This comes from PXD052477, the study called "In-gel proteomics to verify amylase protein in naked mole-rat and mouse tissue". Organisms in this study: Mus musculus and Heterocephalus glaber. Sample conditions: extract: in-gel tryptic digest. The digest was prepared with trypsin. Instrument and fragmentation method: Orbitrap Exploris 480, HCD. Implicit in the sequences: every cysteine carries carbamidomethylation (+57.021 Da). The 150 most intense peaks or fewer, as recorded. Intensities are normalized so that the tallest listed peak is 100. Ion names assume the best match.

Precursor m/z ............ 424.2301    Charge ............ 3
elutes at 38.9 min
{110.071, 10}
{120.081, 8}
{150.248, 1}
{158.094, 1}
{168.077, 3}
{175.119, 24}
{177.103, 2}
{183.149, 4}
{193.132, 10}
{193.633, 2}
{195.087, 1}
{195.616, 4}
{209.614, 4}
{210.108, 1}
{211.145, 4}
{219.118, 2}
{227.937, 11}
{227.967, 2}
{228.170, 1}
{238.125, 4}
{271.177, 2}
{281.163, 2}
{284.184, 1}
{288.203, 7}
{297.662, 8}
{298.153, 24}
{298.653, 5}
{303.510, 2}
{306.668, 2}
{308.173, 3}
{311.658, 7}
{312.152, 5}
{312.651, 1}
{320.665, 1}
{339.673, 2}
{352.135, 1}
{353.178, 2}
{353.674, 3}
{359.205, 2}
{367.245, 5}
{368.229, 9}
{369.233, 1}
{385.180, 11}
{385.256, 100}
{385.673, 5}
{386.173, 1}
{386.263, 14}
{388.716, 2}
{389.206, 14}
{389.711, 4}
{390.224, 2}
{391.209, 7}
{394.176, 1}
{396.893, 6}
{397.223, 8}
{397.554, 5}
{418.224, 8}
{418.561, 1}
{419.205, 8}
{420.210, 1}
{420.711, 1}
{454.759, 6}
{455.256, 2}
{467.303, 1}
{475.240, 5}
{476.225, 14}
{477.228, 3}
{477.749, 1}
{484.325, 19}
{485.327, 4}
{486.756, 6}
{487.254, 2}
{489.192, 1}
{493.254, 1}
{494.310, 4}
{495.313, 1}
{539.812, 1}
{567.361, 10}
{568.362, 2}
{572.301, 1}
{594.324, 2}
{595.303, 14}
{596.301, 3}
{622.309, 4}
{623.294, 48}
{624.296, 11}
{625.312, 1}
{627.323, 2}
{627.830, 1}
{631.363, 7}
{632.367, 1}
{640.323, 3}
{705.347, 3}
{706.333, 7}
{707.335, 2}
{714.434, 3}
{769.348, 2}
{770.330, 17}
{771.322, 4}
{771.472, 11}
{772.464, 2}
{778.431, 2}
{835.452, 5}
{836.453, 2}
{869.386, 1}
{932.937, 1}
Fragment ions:
* 385.256 = y3
* 623.294 = b6-NH3
* 175.119 = y1
* 484.325 = y4
* 770.330 = b7-NH3
* 386.263 = y3 iso1
* 476.225 = b5-NH3
* 624.296 = b6-NH3 iso1
* 385.180 = b7-H2O^2
* 110.071 = immonium H
* 193.132 = y3^2
* 567.361 = y5-CH4SO
* 368.229 = y3-NH3
* 419.205 = b4-NH3
* 120.081 = immonium F
* 418.224 = y7^2
* 288.203 = y2
* 311.658 = b6-H2O^2
* 631.363 = y5
* 454.759 = y8-CH4SO^2
* 486.756 = y8^2
* 475.240 = b5-H2O
* 385.673 = b7-NH3^2
* 835.452 = y7
* 367.245 = y3-H2O
* 312.152 = b6-NH3^2
* 183.149 = internal-PI-CO
* 485.327 = y4 iso1
* 209.614 = b4-H2O^2
* 238.125 = b5-H2O^2
* 622.309 = b6-H2O
* 211.145 = internal-PI
* 714.434 = y6-CH4SO
* 308.173 = internal-GIH
* 168.077 = b2-H2O
* 640.323 = b6
* 477.228 = b5-NH3 iso1
* 769.348 = b7-H2O
* 271.177 = a3
* 455.256 = y8-CH4SO^2 iso1
* 568.362 = y5-CH4SO iso1
* 487.254 = y8^2 iso1
* 281.163 = b3-H2O
* 836.453 = y7 iso1
* 778.431 = y6
* 193.633 = y3^2 iso1
* 632.367 = y5 iso1
* 493.254 = b5
* 195.087 = internal-HG
* 158.094 = a2
* 467.303 = y4-NH3
* 369.233 = y3-NH3 iso1
* 869.386 = b8-NH3
* 386.173 = b7-NH3^2 iso1
* 352.135 = internal-GFM(ox)
* 420.210 = b4-NH3 iso1
* 320.665 = b6^2
* 489.192 = internal-HGFM(ox)
* 394.176 = b7^2
* 210.108 = b4-NH3^2
First choice: QGIHGFM(ox)VPIR
Posterior probability: 99%
Not ruled out: n/a
Formula: C57H91N17O14S
Calculated monoisotopic mass: 1269.6652 Da
Precursor error: +2.6 ppm
Bonds covered: 8 of 10
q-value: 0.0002